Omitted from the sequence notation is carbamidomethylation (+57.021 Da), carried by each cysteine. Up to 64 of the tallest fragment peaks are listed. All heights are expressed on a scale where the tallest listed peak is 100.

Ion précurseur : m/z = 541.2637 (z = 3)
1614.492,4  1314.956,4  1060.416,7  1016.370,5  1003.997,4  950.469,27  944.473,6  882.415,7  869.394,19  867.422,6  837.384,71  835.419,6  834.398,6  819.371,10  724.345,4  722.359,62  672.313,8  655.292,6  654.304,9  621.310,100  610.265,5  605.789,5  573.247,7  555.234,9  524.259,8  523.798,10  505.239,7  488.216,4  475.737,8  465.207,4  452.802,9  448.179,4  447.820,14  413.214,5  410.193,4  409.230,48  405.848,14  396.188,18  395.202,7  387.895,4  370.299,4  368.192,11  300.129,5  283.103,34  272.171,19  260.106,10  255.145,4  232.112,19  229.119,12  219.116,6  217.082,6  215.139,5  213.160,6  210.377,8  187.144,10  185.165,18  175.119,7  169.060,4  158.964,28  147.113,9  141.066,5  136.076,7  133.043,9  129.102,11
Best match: QGNLCVIDTPDHPR
Confidence in the match: firm, 99%
PTMs: only the fixed ones | Calculated monoisotopic mass: 1620.7678 Da | Precursor mass error: +0.9 ppm | Matched intensity: 69% | Cleavages seen: 11 of 13 | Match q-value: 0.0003 | Taxon: Nitrososphaera viennensis
Interpreted peaks: 133.043 = immonium C(cam), 169.060 = b2-NH3+, 175.119 = y1+, 185.165 = internal VI-CO, 213.160 = internal VI, 217.082 = internal DT, 229.119 = internal ID, 232.112 = internal CV-CO, 255.145 = y2-NH3+, 260.106 = internal CV, 272.171 = y2+, 283.103 = b3-NH3+, 300.129 = b3+, 395.202 = b4-H2O+, 396.188 = b4-NH3+, 409.230 = y3+, 410.193 = y7-H2O++, 413.214 = b4+, 475.737 = y8++, 488.216 = internal CVID, 524.259 = y4+, 555.234 = b5-H2O+, 573.247 = b5+, 621.310 = y5+, 654.304 = b6-H2O+, 655.292 = b6-NH3+, 672.313 = b6+, 722.359 = y6+, 819.371 = y7-H2O+, 837.384 = y7+, 882.415 = b8-H2O+, 950.469 = y8+

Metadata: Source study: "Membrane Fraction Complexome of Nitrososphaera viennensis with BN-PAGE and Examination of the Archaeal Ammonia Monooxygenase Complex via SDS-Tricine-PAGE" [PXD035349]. The sample originates from Nitrososphaera viennensis EN76. Proteolytic enzyme: trypsin. Instrument for these spectra: Q Exactive HF. Note that fragments of known charge are reported as if singly charged.